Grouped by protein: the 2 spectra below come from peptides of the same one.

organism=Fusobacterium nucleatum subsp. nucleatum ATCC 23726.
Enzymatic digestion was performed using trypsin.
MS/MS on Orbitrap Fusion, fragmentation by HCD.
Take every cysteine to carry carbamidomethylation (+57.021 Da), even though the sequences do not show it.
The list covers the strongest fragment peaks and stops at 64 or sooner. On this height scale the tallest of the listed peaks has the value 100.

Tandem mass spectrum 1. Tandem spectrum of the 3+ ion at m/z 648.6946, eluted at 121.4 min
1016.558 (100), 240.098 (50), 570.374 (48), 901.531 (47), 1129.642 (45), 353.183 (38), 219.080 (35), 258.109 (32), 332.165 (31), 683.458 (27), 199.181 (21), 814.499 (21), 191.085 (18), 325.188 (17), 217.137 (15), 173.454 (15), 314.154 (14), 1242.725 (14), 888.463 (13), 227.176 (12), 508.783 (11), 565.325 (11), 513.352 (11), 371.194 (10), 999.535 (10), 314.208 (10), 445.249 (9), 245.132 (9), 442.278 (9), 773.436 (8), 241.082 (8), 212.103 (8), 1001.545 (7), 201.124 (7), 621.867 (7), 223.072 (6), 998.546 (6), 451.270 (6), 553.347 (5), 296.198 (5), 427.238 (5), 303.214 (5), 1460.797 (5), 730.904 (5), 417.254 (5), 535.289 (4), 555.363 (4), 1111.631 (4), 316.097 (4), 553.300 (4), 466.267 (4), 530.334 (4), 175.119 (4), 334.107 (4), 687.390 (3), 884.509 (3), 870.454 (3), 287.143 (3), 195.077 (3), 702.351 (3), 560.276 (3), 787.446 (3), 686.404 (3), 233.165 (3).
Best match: EQLLSMLLN[+0.9840]SMLGPIRK (0.99)
Fragment ions:
y2 +RK 303.214
y4 +PI 513.352
y5 +G 570.374
y6 +L 683.458
y7 +M 814.499
y8 +S 901.531
y8++ 451.270
y9 +N[+0.9840] 1016.558
y9++ 508.783
y10 +L 1129.642
y10++ 565.325
y11 +L 1242.725
y11++ 621.867
y12++ +M 687.390
y13 +S 1460.797
y13++ 730.904
y14++ +L 787.446
b2 +EQ 258.109
b3 +L 371.194
b6 +LSM 702.351
y5-NH3 553.347
y8-NH3 884.509
y9-H2O 998.546
y9-NH3 999.535
y10-H2O 1111.631
b2-H2O 240.098
b2-NH3 241.082
b3-H2O 353.183
b4-H2O 466.267
b5-H2O 553.300
int SM-CO 191.085
int LL-CO 199.181
int LS 201.124
int ML-CO 217.137
int SM 219.080
int LL 227.176
int ML 245.132
int LLS-H2O 296.198
int LSM-H2O 314.154
int LLS 314.208
int N[+0.9840]SM-H2O 316.097
int LSM 332.165
int N[+0.9840]SM 334.107
int LLSM 445.249

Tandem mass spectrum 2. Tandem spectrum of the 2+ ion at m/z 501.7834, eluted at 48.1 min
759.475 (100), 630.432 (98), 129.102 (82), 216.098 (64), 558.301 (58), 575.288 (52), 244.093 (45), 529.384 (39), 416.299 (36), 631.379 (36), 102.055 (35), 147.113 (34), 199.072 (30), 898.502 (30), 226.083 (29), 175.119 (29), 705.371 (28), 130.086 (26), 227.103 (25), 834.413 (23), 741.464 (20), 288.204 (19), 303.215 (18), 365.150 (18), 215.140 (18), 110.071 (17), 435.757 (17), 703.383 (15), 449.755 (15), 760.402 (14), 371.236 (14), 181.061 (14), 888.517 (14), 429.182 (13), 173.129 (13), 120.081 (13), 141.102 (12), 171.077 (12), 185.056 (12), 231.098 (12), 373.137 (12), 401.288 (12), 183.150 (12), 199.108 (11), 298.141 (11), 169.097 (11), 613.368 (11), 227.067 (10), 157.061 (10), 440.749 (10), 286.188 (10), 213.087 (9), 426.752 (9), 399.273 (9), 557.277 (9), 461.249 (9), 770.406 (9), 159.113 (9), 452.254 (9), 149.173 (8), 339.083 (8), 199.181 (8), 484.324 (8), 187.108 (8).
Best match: NEETLLRK (0.99)
Fragment ions:
y1 +K 147.113
y2 +R 303.215
y3 +L 416.299
y4 +L 529.384
y5 +T 630.432
y6 +E 759.475
y7 +E 888.517
b2 +NE 244.093
b3 +E 373.137
y1-H2O 129.102
y1-NH3 130.086
y2-NH3 286.188
y3-NH3 399.273
y6-H2O 741.464
y6-H2O++ 371.236
y7-H2O++ 435.757
b2-H2O 226.083
b2-NH3 227.067
a2 216.098
int ET-H2O 213.087
int TL 215.140
int ET 231.098
int TLLR 484.324
immonium E 102.055

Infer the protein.
Large ribosomal subunit protein uL10 (rplJ, Q8RHI4).

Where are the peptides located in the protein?
NEETLLRK (34-41), EQLLSMLLNSMLGPIRK (137-153).

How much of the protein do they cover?
25 of its 170 residues (15%).